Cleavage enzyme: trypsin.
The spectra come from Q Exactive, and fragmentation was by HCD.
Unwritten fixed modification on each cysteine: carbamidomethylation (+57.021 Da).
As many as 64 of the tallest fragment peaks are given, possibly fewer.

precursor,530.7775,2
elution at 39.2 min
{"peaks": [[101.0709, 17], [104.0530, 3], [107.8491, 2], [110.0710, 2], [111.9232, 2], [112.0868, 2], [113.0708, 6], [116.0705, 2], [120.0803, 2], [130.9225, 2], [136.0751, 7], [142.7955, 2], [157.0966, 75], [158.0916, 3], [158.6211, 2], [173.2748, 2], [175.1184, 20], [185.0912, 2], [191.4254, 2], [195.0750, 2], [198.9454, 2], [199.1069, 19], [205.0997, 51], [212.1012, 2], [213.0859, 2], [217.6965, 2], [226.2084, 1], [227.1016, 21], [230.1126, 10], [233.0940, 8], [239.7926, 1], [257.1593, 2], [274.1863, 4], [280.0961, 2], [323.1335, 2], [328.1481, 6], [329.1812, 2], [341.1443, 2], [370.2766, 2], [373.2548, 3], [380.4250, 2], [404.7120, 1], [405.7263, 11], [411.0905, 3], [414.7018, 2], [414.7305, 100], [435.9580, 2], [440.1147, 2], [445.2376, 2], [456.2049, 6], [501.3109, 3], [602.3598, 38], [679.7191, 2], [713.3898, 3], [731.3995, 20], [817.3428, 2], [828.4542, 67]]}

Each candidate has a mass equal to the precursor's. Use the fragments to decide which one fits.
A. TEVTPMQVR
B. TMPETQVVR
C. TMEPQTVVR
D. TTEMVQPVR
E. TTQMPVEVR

TMPETQVVR, choice B.

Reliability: 0.99
Marked peaks:
imm Q 101.0709
imm M 104.0530
imm R-NH3 112.0868
y1-NH3 158.0916
y1 175.1184
internal PE-CO 199.1069
a2 205.0997
internal TQ-H2O 212.1012
internal PE 227.1016
internal TQ 230.1126
b2 233.0940
y2-NH3 257.1593
y2 274.1863
internal PET 328.1481
internal TQV 329.1812
y3 373.2548
y7-H2O++ 405.7263
y7++ 414.7305
internal PETQ 456.2049
y4 501.3109
y5 602.3598
y6-H2O 713.3898
y6 731.3995
y7 828.4542